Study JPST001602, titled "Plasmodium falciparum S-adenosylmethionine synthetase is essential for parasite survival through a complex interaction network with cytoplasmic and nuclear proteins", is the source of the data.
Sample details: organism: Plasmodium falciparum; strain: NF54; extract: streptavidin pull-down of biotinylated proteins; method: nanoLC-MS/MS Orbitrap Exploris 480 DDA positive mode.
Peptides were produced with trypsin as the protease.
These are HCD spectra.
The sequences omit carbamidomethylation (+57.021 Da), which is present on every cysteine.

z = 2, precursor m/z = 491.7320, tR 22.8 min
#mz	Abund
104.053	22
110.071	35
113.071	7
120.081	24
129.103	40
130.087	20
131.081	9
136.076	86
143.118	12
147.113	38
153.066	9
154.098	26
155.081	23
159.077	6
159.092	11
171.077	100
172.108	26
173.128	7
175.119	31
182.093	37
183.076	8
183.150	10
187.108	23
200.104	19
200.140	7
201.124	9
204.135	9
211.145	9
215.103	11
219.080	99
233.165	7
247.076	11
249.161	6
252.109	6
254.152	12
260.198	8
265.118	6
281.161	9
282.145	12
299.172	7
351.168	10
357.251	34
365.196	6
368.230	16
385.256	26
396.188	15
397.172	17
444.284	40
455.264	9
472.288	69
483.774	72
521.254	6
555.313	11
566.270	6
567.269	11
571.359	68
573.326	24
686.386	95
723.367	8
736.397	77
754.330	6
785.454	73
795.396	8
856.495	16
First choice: DMYESPIK
Confidence: 99%
Modified residues: none | Formula: C43H67N9O15S | Theoretical neutral mass: 981.4477 Da | Mass error: +1.7 ppm | Share of listed intensity explained: 32% | Cleavages seen: 6 of 7 | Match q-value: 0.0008 | Neutral mass: 981.449 Da | Residues whose order the peaks leave open: D1-M2
Peak assignments:
219.080	a2
136.076	Imm-Y
736.397	y6
129.103	y1-H2O
444.284	y4
147.113	y1
357.251	y3
573.326	y5
104.053	Imm-M
130.087	y1-NH3
247.076	b2
555.313	y5-H2O
260.198	y2